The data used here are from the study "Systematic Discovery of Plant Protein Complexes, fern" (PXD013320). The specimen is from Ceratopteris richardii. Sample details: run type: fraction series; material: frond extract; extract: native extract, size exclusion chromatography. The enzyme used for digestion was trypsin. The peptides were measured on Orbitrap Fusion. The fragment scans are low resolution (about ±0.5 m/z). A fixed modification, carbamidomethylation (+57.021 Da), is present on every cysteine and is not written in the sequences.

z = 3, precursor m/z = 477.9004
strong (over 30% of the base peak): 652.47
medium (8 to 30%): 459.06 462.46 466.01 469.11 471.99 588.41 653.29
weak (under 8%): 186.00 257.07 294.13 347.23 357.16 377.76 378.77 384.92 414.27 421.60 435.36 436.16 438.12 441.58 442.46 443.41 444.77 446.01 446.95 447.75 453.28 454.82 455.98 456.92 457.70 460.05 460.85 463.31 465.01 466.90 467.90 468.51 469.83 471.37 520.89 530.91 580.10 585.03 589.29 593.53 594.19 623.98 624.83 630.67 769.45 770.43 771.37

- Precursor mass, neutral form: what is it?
  The expression (m/z − 1.00728) × 3 evaluates to 1430.679 Da.

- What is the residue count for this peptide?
  A total of 14 residues.

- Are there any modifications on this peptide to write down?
  Nope.

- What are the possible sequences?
  1. GAGADESLHVANYK (very strong)

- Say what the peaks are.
  257.07 (b4), 459.06 (y13^3), 466.01 (y8^2), 469.11 (b10^2), 471.99 (precursor-H2O^3), 530.91 (y9^2), 588.41 (y10^2 or b7), 623.98 (y11^2), 652.47 (y12^2)

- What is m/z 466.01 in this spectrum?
  At m/z 466.01: y8^2, corresponding to the last 8 residues (SLHVANYK), charge 2+.

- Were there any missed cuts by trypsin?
  The peptide contains none.

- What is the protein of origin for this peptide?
  Fructose-bisphosphate aldolase (KP509_13G046200, A0A8T2TD91), residues 342 to 355.